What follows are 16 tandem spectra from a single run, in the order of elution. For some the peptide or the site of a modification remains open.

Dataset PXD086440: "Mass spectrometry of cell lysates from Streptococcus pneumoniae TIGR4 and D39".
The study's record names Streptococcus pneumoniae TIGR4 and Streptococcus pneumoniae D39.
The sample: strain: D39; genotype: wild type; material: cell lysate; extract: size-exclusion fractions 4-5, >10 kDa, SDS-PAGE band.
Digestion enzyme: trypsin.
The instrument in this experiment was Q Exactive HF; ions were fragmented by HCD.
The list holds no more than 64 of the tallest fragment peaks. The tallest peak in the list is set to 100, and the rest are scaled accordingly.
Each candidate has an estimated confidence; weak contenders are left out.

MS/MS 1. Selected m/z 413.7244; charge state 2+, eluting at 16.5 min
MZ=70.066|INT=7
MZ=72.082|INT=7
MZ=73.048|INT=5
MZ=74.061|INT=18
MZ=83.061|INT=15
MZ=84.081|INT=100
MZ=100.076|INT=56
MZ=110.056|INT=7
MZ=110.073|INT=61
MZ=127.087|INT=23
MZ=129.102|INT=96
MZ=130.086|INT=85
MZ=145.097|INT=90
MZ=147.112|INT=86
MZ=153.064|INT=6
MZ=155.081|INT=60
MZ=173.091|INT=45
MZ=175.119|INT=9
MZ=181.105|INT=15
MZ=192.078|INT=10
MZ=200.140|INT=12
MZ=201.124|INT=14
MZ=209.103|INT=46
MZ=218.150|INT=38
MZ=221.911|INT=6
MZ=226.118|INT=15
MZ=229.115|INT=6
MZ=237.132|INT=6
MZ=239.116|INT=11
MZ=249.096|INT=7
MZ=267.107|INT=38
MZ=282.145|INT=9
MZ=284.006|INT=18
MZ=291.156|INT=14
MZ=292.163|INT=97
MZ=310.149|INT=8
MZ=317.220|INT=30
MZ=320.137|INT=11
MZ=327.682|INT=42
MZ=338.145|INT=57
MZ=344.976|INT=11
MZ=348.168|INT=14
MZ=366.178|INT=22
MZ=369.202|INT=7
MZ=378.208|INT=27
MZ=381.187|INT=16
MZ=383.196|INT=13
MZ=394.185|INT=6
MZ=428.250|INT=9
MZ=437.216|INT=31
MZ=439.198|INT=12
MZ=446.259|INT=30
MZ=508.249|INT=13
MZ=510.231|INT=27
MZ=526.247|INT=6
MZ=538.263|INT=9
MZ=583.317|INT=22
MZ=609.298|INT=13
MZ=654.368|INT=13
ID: ATAHEVAK
Assignment confidence: 99%
Other contenders: none found
Theoretical neutral mass: 825.4345 Da; Organism: Streptococcus pneumoniae
Peak assignments:
mz,ion
72.082,imm V
74.061,imm T
84.081,imm K-NH3
110.073,imm H
129.102,y1-H2O
130.086,y1-NH3
145.097,a2
147.112,y1
155.081,b2-H2O
173.091,b2
200.140,y2-H2O
201.124,y2-NH3
209.103,internal-AH
218.150,y2
226.118,b3-H2O
239.116,internal-HE-CO
249.096,internal-HE-H2O
267.107,internal-HE
292.163,y5²⁺
310.149,internal-TAH
317.220,y3
320.137,internal-AHE-H2O
327.682,y6²⁺
338.145,internal-AHE
348.168,internal-HEV-H2O
366.178,internal-HEV
369.202,y7-H2O²⁺
378.208,y7²⁺
381.187,b4
428.250,y4-H2O
437.216,internal-AHEV
446.259,y4
510.231,b5
583.317,y5
609.298,b6

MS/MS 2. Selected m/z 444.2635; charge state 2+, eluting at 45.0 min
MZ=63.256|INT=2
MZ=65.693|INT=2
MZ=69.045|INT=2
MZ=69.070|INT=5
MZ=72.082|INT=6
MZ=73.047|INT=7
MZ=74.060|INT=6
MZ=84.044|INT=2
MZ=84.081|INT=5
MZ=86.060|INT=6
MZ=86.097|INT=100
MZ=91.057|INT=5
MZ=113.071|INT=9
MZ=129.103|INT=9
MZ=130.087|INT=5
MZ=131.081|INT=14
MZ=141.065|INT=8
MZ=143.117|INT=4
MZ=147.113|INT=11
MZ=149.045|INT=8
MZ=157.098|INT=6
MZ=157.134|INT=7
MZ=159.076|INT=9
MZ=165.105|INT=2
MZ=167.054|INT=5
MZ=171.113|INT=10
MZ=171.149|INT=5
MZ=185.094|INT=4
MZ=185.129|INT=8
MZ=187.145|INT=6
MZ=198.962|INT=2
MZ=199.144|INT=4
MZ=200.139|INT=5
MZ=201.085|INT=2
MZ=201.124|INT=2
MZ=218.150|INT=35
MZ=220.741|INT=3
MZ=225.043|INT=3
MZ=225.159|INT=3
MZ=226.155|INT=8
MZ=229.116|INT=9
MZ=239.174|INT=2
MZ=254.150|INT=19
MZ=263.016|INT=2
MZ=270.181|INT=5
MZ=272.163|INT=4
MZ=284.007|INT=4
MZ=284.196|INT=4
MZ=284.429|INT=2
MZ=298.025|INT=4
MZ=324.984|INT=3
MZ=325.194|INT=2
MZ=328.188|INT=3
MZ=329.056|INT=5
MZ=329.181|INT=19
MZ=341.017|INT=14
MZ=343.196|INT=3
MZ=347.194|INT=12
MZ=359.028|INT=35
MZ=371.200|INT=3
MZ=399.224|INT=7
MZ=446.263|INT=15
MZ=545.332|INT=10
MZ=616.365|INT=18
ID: GTIAVVEAK
Assignment confidence: 99%
Other contenders: none found
Theoretical neutral mass: 886.5124 Da; Organism: Streptococcus pneumoniae
Peak assignments:
mz,ion
72.082,imm V
74.060,imm T
84.044,imm E-H2O
84.081,imm K-NH3
86.097,imm L/I
129.103,y1-H2O
130.087,y1-NH3
131.081,a2
141.065,b2-H2O
143.117,internal-AV-CO
147.113,y1
157.134,internal-IA-CO
159.076,b2
171.113,internal-AV
171.149,internal-VV-CO
185.129,internal-IA
199.144,internal-VV
200.139,y2-H2O
201.085,internal-EA
201.124,y2-NH3
218.150,y2
229.116,internal-VE
254.150,b3-H2O
270.181,internal-AVV
272.163,b3
284.196,internal-IAV
328.188,internal-VVE
329.181,y3-H2O
343.196,b4
347.194,y3
399.224,internal-AVVE
446.263,y4
545.332,y5
616.365,y6

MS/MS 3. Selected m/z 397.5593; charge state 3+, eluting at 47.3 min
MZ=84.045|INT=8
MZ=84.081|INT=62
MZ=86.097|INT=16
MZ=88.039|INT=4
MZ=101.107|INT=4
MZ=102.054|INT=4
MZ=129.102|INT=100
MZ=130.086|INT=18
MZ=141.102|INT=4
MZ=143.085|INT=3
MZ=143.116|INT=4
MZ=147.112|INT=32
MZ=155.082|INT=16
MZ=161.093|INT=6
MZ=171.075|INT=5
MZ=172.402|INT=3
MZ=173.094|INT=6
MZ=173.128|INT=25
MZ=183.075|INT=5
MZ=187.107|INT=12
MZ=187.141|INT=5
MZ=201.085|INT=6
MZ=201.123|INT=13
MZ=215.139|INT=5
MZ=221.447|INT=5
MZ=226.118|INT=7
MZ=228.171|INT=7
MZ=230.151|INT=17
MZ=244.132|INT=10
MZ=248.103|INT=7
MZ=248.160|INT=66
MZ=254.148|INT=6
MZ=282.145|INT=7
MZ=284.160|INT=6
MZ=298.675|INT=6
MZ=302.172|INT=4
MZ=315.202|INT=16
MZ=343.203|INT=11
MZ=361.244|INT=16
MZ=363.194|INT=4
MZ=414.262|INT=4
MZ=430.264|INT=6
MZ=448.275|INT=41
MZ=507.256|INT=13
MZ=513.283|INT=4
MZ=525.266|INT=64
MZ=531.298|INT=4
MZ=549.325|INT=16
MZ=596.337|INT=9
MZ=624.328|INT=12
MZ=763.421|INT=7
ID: EAVKDVTSLTK
Assignment confidence: 99%
Other contenders: none found
Theoretical neutral mass: 1189.6554 Da; Organism: Streptococcus pneumoniae
Peak assignments:
mz,ion
84.045,imm E-H2O
84.081,imm K-NH3
86.097,imm L/I
88.039,imm D
101.107,imm K
102.054,a1
129.102,y1-H2O
130.086,y1-NH3
147.112,y1
173.094,a2
173.128,internal-VT-CO
183.075,b2-H2O
201.085,b2
201.123,internal-VT
215.139,internal-LT
228.171,internal-VK
230.151,y2-H2O
248.160,y2
282.145,b3-H2O
284.160,internal-TSL-H2O
302.172,internal-TSL
361.244,y3
363.194,b7-H2O²⁺
430.264,y4-H2O
448.275,y4
525.266,b5-H2O
549.325,y5
624.328,b6-H2O
763.421,y7

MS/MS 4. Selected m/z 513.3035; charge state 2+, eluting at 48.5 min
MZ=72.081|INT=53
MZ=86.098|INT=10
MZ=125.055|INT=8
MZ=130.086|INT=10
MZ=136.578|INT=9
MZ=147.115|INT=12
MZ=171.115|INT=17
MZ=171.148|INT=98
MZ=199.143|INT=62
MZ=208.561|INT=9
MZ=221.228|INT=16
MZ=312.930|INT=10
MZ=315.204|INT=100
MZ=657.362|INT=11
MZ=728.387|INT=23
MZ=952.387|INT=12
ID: VVVAGDGLPAK
Assignment confidence: 99%
Other contenders: none found
Theoretical neutral mass: 1024.5917 Da; Organism: Streptococcus pneumoniae
Peak assignments:
mz,ion
72.081,imm V
86.098,imm L/I
130.086,y1-NH3
147.115,y1
171.148,a2
199.143,b2
315.204,y3
657.362,y7
728.387,y8

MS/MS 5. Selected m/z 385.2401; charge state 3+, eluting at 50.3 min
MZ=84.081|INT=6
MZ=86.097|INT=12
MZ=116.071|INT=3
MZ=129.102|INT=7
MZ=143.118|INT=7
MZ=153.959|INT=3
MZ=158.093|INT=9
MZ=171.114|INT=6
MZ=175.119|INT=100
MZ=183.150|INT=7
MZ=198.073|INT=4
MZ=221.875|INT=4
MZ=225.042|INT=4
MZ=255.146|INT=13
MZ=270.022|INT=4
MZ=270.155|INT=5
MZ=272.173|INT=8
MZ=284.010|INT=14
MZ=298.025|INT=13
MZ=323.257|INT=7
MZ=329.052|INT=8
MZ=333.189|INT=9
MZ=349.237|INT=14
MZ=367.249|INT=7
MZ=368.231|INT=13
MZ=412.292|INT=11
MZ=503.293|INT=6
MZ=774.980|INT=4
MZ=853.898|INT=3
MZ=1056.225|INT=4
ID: KAVIPAAGLGTR
Assignment confidence: 90%
Other contenders: none found
Theoretical neutral mass: 1152.6979 Da; Organism: Streptococcus pneumoniae
Peak assignments:
mz,ion
84.081,imm K-NH3
86.097,imm L/I
143.118,internal-AV-CO
158.093,y1-NH3
171.114,internal-AV
175.119,y1
333.189,y3
412.292,b4
503.293,y5

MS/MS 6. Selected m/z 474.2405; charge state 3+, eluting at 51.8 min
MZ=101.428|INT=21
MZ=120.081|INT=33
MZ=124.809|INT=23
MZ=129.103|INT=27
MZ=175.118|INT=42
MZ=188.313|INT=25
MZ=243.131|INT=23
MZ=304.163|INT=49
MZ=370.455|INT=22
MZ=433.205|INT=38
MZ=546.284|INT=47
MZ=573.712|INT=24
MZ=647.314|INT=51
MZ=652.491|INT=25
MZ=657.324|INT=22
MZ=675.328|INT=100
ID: AFKDNAVELEER
Assignment confidence: 99%
Other contenders: none found
Theoretical neutral mass: 1419.6994 Da; Organism: Streptococcus pneumoniae
Peak assignments:
mz,ion
120.081,imm F
175.118,y1
243.131,internal-EL
304.163,y2
433.205,y3
546.284,y4
647.314,b6
657.324,y5-H2O
675.328,y5

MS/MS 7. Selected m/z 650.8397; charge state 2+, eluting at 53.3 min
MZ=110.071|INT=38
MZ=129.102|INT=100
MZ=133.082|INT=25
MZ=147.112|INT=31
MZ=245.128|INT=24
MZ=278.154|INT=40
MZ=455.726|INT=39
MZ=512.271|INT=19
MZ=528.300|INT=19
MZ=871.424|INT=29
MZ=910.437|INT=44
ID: KGPFVDEHLMK
Assignment confidence: 99%
Other contenders: none found
Theoretical neutral mass: 1299.6645 Da; Organism: Streptococcus pneumoniae
Peak assignments:
mz,ion
110.071,imm H
129.102,y1-H2O
147.112,y1
245.128,internal-PF
278.154,y2
455.726,b8²⁺
512.271,b9²⁺
528.300,y4
871.424,y7
910.437,b8

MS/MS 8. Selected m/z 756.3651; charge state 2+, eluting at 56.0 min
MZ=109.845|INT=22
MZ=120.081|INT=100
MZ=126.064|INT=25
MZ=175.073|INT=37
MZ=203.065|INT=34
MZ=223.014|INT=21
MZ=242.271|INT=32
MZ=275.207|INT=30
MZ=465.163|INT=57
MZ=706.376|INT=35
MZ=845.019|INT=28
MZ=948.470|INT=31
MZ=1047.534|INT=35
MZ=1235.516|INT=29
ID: DSFDVELTSAGDKK
Assignment confidence: 90%
Other contenders: none found
Theoretical neutral mass: 1510.7151 Da; Organism: Streptococcus pneumoniae
Peak assignments:
mz,ion
120.081,imm F
175.073,a2
203.065,b2
275.207,y2
465.163,b4
706.376,y7

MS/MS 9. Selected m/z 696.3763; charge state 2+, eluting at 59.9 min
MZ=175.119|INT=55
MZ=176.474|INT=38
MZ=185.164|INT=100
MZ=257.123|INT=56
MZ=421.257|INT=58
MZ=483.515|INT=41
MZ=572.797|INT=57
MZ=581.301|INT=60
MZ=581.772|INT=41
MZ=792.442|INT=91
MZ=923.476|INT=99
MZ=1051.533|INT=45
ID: IVQQMTNGVFVR
Assignment confidence: 90%
Other contenders: none found
Theoretical neutral mass: 1390.7391 Da; Organism: Streptococcus pneumoniae
Peak assignments:
mz,ion
175.119,y1
185.164,a2
257.123,internal-QQ
421.257,y3
581.301,y10-H2O²⁺
792.442,y7
923.476,y8
1051.533,y9

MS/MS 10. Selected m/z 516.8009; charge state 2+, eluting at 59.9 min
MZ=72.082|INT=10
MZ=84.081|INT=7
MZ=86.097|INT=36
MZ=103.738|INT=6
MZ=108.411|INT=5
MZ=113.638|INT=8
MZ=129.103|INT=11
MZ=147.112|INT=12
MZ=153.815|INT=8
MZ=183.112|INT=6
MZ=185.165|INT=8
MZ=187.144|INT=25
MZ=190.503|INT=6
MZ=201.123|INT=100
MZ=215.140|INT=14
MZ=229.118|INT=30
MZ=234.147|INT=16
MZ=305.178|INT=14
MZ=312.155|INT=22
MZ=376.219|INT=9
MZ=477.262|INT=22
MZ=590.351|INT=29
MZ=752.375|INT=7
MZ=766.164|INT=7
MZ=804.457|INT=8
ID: DLTLITAASK
Assignment confidence: 75%
Other contenders: DITLITAASK (prob. 20%)
Peak assignments, taking the likeliest candidate:
mz,ion
84.081,imm K-NH3
86.097,imm L/I
129.103,y1-H2O
147.112,y1
187.144,internal-LT-CO
201.123,a2
215.140,internal-LT
229.118,b2
234.147,y2
305.178,y3
312.155,b3-H2O
376.219,y4
477.262,y5
590.351,y6

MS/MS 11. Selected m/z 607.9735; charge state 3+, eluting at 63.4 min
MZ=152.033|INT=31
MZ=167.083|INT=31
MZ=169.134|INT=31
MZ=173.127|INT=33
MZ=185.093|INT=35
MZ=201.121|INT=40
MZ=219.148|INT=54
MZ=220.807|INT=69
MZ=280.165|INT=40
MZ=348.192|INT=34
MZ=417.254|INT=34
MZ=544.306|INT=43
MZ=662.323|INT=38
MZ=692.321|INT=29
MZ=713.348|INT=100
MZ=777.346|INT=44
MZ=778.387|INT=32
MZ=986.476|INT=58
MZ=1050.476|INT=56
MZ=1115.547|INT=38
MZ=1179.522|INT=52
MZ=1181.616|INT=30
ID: VPSLFVESSVDDRPM[Oxidation]K
Assignment confidence: 90%
Other contenders: none found
Theoretical neutral mass: 1820.8979 Da; Organism: Streptococcus pneumoniae
Peak assignments:
mz,ion
169.134,a2
544.306,b5
662.323,y5
713.348,y6-CH4SO
777.346,y6
986.476,y9-CH4SO
1050.476,y9
1179.522,y10

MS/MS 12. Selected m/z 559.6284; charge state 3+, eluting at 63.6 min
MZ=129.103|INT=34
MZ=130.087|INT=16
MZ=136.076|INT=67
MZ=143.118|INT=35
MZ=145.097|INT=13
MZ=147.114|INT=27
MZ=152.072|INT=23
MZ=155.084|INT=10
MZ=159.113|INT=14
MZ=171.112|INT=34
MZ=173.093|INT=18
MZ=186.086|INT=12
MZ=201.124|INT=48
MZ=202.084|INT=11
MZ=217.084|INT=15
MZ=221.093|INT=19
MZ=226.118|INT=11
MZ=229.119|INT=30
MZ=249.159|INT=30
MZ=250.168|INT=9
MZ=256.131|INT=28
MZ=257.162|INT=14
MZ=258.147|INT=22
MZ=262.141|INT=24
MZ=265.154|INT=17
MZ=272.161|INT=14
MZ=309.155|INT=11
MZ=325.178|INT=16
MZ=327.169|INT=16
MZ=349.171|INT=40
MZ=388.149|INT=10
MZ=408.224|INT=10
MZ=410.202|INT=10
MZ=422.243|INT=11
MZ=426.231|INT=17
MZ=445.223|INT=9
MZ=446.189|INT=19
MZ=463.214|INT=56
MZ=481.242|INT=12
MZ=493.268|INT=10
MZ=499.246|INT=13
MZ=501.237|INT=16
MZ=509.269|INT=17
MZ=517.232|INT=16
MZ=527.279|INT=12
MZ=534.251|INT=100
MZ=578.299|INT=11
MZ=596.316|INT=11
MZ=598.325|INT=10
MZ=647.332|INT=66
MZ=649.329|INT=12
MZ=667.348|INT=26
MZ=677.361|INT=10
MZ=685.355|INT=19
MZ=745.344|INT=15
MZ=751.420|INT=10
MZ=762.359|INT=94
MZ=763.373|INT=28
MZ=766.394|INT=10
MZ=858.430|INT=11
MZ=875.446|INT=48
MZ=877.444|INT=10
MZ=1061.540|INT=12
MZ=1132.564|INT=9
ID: VATATTASVLDIANSDK
Assignment confidence: 99%
Other contenders: none found
Theoretical neutral mass: 1675.8628 Da; Organism: Streptococcus pneumoniae
Peak assignments:
mz,ion
129.103,y1-H2O
130.087,y1-NH3
143.118,a2
145.097,internal-AT-CO
147.114,y1
171.112,b2
173.093,internal-AT
186.086,internal-AN
201.124,internal-LD-CO
229.119,internal-LD
258.147,internal-ASV
262.141,y2
272.161,b3
349.171,y3
388.149,internal-ANSD
426.231,b5-H2O
446.189,y4-NH3
463.214,y4
517.232,y5-NH3
527.279,b6-H2O
534.251,y5
598.325,b7-H2O
647.332,y6
685.355,b8-H2O
745.344,y7-NH3
762.359,y7
858.430,y8-NH3
875.446,y8
1061.540,y10
1132.564,y11

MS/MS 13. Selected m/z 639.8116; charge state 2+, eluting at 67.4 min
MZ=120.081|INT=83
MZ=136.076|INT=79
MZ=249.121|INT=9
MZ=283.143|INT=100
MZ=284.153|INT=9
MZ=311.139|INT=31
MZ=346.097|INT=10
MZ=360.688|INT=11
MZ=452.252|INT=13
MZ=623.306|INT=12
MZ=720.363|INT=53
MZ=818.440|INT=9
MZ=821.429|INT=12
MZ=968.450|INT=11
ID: FYFTPGNTGFK
Assignment confidence: 99%
Other contenders: none found
Theoretical neutral mass: 1277.6081 Da; Organism: Streptococcus pneumoniae
Peak assignments:
mz,ion
120.081,imm F
136.076,imm Y
283.143,a2
311.139,b2
360.688,y7²⁺
452.252,y4
623.306,y6
720.363,y7
821.429,y8

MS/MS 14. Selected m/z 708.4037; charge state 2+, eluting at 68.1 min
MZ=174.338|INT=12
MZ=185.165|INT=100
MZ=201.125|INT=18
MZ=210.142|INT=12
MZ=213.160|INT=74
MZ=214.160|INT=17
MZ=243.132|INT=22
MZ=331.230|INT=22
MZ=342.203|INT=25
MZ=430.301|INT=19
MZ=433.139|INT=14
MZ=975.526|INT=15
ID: VLEVSEDTIVAIK
Assignment confidence: 90%
Other contenders: none found
Theoretical neutral mass: 1414.7919 Da; Organism: Streptococcus pneumoniae
Peak assignments:
mz,ion
185.165,a2
213.160,b2
243.132,internal-LE
331.230,y3
342.203,b3
430.301,y4
975.526,y9

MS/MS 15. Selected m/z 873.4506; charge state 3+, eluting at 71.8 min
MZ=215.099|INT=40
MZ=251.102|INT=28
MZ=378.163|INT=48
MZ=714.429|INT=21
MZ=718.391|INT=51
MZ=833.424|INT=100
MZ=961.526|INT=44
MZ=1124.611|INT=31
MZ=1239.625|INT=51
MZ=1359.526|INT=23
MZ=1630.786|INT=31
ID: VDYIAANKIEYVDYKDTELLSR
Assignment confidence: 90%
Other contenders: none found
Theoretical neutral mass: 2617.3275 Da; Organism: Streptococcus pneumoniae
Peak assignments:
mz,ion
215.099,b2
378.163,b3
718.391,y6
833.424,y7
961.526,y8
1124.611,y9
1239.625,y10
1630.786,y13

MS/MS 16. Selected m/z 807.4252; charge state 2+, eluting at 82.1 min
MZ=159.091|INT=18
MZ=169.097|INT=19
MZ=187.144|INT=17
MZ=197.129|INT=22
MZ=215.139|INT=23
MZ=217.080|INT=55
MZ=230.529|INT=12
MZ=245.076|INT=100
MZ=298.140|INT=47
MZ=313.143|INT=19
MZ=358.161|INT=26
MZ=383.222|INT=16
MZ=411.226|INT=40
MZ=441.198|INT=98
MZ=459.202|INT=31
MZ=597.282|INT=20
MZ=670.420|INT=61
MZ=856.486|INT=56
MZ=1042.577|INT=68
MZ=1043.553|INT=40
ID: DEITLWGEPAEILK
Assignment confidence: 90%
Other contenders: none found
Theoretical neutral mass: 1612.8348 Da; Organism: Streptococcus pneumoniae
Peak assignments:
mz,ion
159.091,imm W
169.097,internal-PA
187.144,internal-IT-CO
197.129,internal-IT-H2O
215.139,internal-IT
217.080,a2
245.076,b2
298.140,internal-EPA
358.161,b3
411.226,internal-PAEI
441.198,b4-H2O
459.202,b4
670.420,y6
856.486,y8
1042.577,y9